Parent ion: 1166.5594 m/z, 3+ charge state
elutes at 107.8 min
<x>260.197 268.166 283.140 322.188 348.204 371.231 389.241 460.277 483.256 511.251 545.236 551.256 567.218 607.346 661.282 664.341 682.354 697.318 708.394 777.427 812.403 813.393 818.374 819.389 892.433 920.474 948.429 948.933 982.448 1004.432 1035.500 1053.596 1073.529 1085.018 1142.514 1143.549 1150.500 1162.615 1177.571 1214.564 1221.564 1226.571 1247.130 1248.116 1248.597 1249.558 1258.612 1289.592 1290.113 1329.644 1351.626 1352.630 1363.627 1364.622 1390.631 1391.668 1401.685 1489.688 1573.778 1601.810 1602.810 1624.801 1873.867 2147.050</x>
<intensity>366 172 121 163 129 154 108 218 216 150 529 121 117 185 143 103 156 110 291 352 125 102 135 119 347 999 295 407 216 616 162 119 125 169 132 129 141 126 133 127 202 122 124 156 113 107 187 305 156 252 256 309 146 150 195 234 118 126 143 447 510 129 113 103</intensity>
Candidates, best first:
1. ANGGPLGEGLDPLHPGGAFDPLGLADDPDTFAELK, carrying an aluminium ion in place of three protons (+23.958 Da) at an undetermined site - about even
Fragment ions: 260.20 y2, 268.17 GPL internal, 283.14 PGGA internal, 348.20 PLH internal, 371.23 y3-H2O, 389.24 y3, 460.28 y4, 545.24 PGGAFD internal, 607.35 y5, 661.28 PDTFAE internal, 708.39 y6, 920.47 y8, 948.93 b20²⁺, 1035.50 y9, 1073.53 y21²⁺, 1221.56 y11, 1247.13 y24²⁺, 1289.59 b27²⁺, 1352.63 b14, 1391.67 y13, 1601.81 y15, 1602.81 y15+i

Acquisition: In terms of species, the sample is from Chlamydomonas reinhardtii. Cleavage enzyme: trypsin. Instrument used: Orbitrap Exploris 480.